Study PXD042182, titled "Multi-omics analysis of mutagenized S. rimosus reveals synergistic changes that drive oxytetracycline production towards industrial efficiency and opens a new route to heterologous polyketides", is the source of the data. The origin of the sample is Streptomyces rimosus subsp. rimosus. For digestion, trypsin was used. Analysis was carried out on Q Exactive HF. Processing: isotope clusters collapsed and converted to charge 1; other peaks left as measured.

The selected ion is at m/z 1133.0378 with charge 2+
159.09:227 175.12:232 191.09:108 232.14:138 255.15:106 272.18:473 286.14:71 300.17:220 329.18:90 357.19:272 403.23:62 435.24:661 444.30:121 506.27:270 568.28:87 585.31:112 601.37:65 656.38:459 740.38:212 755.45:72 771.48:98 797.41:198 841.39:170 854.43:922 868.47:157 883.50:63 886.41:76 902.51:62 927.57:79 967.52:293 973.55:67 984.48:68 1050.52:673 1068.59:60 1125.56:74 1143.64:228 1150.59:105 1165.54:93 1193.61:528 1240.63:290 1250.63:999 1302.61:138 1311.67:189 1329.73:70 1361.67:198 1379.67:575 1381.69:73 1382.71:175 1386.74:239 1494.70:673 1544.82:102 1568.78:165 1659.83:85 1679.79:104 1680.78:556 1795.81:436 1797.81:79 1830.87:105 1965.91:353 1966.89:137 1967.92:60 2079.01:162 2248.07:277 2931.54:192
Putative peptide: WLGLDWDEGPEIGGPHAPYR
ID confidence: 0.99
Modifications: none
Molecular formula: C105H145N27O30
Theoretical neutral mass: 2264.0651 Da
Precursor error: -1.8 ppm
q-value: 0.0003
From protein: Glutamate--tRNA ligase (gltX, A0ABY3YZH6)
Position in protein: 67-86
Precursor neutral mass: 2264.061 Da
Order not shown by the fragments: P10-E11, P15-H16, P18-Y19
Peaks accounted for: 175.12 is y1 | 435.24 is y3 | 506.27 is y4 | 740.38 is y6 | 797.41 is y7 | 854.43 is y8 | 967.52 is y9 | 1193.61 is y11 | 1250.63 is y12 | 1379.67 is y13 | 1494.70 is y14 | 1680.78 is y15 | 1795.81 is y16 | 1965.91 is y18 | 2079.01 is y19 | 300.17 is b2 | 357.19 is b3 | 585.31 is b5 | 886.41 is b7 | 1830.87 is b17 | 1361.67 is y13-H2O | 272.18 is a2 | 286.14 is int. GLD | 159.09 is W immonium